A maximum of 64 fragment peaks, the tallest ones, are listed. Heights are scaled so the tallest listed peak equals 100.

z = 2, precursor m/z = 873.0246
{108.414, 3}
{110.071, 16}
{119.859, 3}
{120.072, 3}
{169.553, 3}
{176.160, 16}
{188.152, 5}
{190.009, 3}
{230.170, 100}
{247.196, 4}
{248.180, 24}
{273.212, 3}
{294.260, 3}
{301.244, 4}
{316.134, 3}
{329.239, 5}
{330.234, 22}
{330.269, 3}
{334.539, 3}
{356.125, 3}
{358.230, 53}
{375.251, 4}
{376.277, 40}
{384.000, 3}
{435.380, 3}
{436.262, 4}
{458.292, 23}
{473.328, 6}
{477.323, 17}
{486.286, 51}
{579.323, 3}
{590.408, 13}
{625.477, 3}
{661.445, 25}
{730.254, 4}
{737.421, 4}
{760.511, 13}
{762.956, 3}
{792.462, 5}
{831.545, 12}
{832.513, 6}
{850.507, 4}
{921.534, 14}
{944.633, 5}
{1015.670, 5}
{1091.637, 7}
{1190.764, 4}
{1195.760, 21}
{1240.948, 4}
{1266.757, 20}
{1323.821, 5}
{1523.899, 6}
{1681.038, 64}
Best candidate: (+229.16)-QQPM(+15.99)ALAVALTK(+229.16)
Estimated probability: 99%
Molecular formula: C72[13C]8H139N17[15N]2O21S
Calculated mass: 1744.0323 Da
Backbone bonds with an ion: 10 of 11
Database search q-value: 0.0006
Source protein: Lysosomal alpha-glucosidase (GAA, P10253)
Position in protein: 838-849
Protein's organism: Homo sapiens
Order not shown by the fragments: P3-M4
Matched peaks:
376.277 → y1
477.323 → y2
590.408 → y3
661.445 → y4
760.511 → y5
831.545 → y6
944.633 → y7
1015.670 → y8
358.230 → b1
486.286 → b2
1195.760 → y10-64
1323.821 → y11-64
921.534 → b7-64
1091.637 → b9-64
330.234 → a1
458.292 → a2
316.134 → PM(+15.99)A internal
230.170 → intact tag

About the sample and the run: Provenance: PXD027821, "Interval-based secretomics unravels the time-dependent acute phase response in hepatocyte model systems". The sample was obtained from Homo sapiens. The sample: material: secretome (cell culture supernatant). Proteins were digested with trypsin. The mass spectrometer was Q Exactive.